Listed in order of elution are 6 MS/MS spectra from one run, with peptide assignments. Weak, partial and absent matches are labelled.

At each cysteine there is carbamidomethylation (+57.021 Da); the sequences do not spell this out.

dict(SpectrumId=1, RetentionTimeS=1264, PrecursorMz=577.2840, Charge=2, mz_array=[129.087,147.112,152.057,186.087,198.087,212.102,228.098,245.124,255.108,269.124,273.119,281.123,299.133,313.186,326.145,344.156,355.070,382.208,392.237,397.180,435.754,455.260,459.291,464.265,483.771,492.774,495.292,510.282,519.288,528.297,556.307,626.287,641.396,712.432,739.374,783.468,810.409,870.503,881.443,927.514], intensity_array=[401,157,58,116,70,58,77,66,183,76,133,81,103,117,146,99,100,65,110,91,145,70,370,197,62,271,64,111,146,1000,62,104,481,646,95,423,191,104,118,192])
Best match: AGGSAALS[+79.9663]PSKK 99%
Modified residues: phosphorylation on S8
Chemical formula: C45H81N14O19P
Matched intensity: 78%
Bonds covered: 7 of 11
Identified fragments: 147.112 -> y1, 459.291 -> y4, 626.287 -> y5, 739.374 -> y6, 810.409 -> y7, 881.443 -> y8, 186.087 -> b3, 273.119 -> b4, 344.156 -> b5, 641.396 -> y6-H3PO4, 712.432 -> y7-H3PO4, 783.468 -> y8-H3PO4, 392.237 -> y8-H3PO4++, 870.503 -> y9-H3PO4, 435.754 -> y9-H3PO4++, 927.514 -> y10-H3PO4, 464.265 -> y10-H3PO4++, 492.774 -> y11-H3PO4++, 255.108 -> b4-H2O, 326.145 -> b5-H2O, 397.180 -> b6-H2O, 245.124 -> a4, 528.297 -> p-H3PO4++, 313.186 -> PSK internal

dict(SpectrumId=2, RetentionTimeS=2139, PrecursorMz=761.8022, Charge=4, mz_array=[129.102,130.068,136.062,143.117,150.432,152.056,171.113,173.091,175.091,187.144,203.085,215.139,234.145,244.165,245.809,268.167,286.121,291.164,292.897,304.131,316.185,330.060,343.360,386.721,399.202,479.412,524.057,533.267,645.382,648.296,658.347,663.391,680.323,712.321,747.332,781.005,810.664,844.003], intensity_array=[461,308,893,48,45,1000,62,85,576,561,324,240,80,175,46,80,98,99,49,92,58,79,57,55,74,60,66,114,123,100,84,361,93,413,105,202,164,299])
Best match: MATLTSGGEKPNKDLES[+79.9663]CS[+79.9663]DDDNQGSK 25%; MATLTS[+79.9663]GGEKPNKDLES[+79.9663]CSDDDNQGSK 15%; MATLTS[+79.9663]GGEKPNKDLESCS[+79.9663]DDDNQGSK 15%; MATLT[+79.9663]SGGEKPNKDLES[+79.9663]CSDDDNQGSK 10%; other 35%
The site of the modification is ambiguous.
Identified fragments, taking the likeliest candidate: 234.145 -> y2, 291.164 -> y3, 533.267 -> y5, 648.296 -> y6, 203.085 -> b2, 304.131 -> b3, 658.347 -> b13++, 129.102 -> y1-H2O, 286.121 -> b3-H2O, 399.202 -> b4-H2O, 175.091 -> a2, 316.185 -> TLT internal

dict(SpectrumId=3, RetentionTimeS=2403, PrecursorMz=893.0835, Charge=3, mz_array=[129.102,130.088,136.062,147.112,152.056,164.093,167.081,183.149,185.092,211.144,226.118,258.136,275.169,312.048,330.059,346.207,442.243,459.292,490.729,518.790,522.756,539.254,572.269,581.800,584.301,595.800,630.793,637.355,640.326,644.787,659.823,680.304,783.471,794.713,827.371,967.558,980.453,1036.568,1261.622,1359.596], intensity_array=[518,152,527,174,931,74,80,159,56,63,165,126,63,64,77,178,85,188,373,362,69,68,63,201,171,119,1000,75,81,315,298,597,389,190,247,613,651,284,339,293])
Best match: T[+79.9663]DSQSVRHSPIAPSS[+79.9663]PSPQVLAQK 35%; TDSQSVRHS[+79.9663]PIAPSS[+79.9663]PSPQVLAQK 25%; TDS[+79.9663]QSVRHSPIAPSS[+79.9663]PSPQVLAQK 10%; TDSQS[+79.9663]VRHSPIAPSS[+79.9663]PSPQVLAQK 5%; other 25%
The site of the modification is ambiguous.
Identified fragments, taking the likeliest candidate: 147.112 -> y1, 275.169 -> y2, 346.207 -> y3, 459.292 -> y4, 783.471 -> y7, 967.558 -> y9, 659.823 -> y12++, 644.787 -> b11++, 1359.596 -> b12, 680.304 -> b12++, 129.102 -> y1-H2O, 130.088 -> y1-NH3, 1036.568 -> y10-H3PO4, 518.790 -> y10-H3PO4++, 980.453 -> b9-H3PO4, 490.729 -> b9-H3PO4++, 539.254 -> b10-H3PO4++, 595.800 -> b11-H3PO4++, 1261.622 -> b12-H3PO4, 167.081 -> SP-H2O internal, 183.149 -> PI-CO internal, 185.092 -> SP internal, 211.144 -> PI internal, 226.118 -> PQ internal

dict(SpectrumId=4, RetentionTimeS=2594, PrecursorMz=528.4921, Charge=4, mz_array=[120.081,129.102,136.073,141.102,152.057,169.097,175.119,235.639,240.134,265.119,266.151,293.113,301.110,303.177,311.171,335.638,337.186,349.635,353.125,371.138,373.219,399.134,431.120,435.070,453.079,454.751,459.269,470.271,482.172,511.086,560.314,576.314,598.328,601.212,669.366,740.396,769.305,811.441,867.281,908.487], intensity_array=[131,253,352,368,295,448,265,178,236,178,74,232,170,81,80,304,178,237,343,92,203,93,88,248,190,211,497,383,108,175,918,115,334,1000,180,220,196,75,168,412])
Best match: [-17.0265]-QRS[+79.9663]PS[+79.9663]PAPAPAPAAAAGPPTR 99%
Modified residues: cyclisation to pyroglutamate on the N-terminus, phosphorylation on S3 and phosphorylation on S5
Chemical formula: C85H137N27O32P2
Matched intensity: 54%
Bonds covered: 9 of 20
Identified fragments: 175.119 -> y1, 373.219 -> y3, 470.271 -> y4, 235.639 -> y4++, 598.328 -> y6, 669.366 -> y7, 740.396 -> y8, 811.441 -> y9, 908.487 -> y10, 454.751 -> y10++, 867.281 -> b7, 601.212 -> b5-H3PO4, 301.110 -> b5-H3PO4++, 349.635 -> b6-H3PO4++, 769.305 -> b7-H3PO4, 141.102 -> PA-CO internal, 169.097 -> PA internal, 240.134 -> APA internal, 266.151 -> PAP internal, 311.171 -> APAA internal, 337.186 -> PAPA internal

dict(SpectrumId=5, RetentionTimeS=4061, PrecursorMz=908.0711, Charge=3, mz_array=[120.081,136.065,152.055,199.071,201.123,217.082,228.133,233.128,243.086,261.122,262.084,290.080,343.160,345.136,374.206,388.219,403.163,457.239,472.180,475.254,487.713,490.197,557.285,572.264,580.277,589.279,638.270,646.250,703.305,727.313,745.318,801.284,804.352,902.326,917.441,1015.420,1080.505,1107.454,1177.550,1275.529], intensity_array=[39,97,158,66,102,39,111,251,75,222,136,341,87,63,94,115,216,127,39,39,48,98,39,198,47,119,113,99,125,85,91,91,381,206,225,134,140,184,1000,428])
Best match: CELSSSVQTDINLPYLTMDS[+79.9663]SGPK 95%
Modified residues: phosphorylation on S20
Chemical formula: C111H181N28O45PS2
Matched intensity: 90%
Bonds covered: 9 of 23
Identified fragments: 388.219 -> y4, 801.284 -> y7, 902.326 -> y8, 1015.420 -> y9, 1275.529 -> y11, 638.270 -> y11++, 290.080 -> b2, 403.163 -> b3, 490.197 -> b4, 1107.454 -> b10, 457.239 -> y5-H3PO4, 572.264 -> y6-H3PO4, 703.305 -> y7-H3PO4, 804.352 -> y8-H3PO4, 917.441 -> y9-H3PO4, 1080.505 -> y10-H3PO4, 1177.550 -> y11-H3PO4, 589.279 -> y11-H3PO4++, 472.180 -> b4-H2O, 646.250 -> b6-H2O, 745.318 -> b7-H2O, 262.084 -> a2, 199.071 -> TD-H2O internal, 201.123 -> LS internal, 217.082 -> TD internal, 228.133 -> VQ internal, 233.128 -> PY-CO internal, 261.122 -> PY internal, 343.160 -> DIN internal, 374.206 -> LPY internal, 475.254 -> PYLT internal

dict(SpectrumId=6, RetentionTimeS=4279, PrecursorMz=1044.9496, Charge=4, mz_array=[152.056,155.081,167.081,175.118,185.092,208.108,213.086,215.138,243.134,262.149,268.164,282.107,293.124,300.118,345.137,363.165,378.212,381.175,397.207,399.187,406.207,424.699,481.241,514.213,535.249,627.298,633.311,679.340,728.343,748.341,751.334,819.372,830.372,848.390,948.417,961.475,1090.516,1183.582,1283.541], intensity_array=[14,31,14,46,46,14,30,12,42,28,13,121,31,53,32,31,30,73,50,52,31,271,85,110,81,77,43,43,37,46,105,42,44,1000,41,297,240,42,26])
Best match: DPSVDITQDLVDESEEERFDDMSS[+79.9663]PGLELPSCELSR 65%; DPSVDITQDLVDESEEERFDDMS[+79.9663]SPGLELPSCELSR 15%; DPSVDITQDLVDES[+79.9663]EEERFDDMSSPGLELPSCELSR 5%
The site of the modification is ambiguous.
Identified fragments, taking the likeliest candidate: 175.118 -> y1, 262.149 -> y2, 751.334 -> y6, 848.390 -> y7, 424.699 -> y7++, 961.475 -> y8, 481.241 -> y8++, 1090.516 -> y9, 679.340 -> y12++, 213.086 -> b2, 300.118 -> b3, 399.187 -> b4, 514.213 -> b5, 627.298 -> b6, 728.343 -> b7, 1183.582 -> b11, 1283.541 -> b22++, 830.372 -> y7-H2O, 282.107 -> b3-H2O, 381.175 -> b4-H2O, 185.092 -> a2, 155.081 -> PG internal, 215.138 -> IT internal, 243.134 -> LE internal, 268.164 -> PGL internal, 345.137 -> TQD internal, 397.207 -> PGLE internal

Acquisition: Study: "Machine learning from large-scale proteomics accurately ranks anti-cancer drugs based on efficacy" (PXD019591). The sample was obtained from Homo sapiens. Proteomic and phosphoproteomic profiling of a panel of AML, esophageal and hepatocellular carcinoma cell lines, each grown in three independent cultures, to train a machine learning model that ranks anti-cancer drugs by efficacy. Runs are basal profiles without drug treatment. Conditions of this sample: material: cancer cell line. Digestion enzyme: trypsin. The experiment used Q Exactive Plus as its mass spectrometer.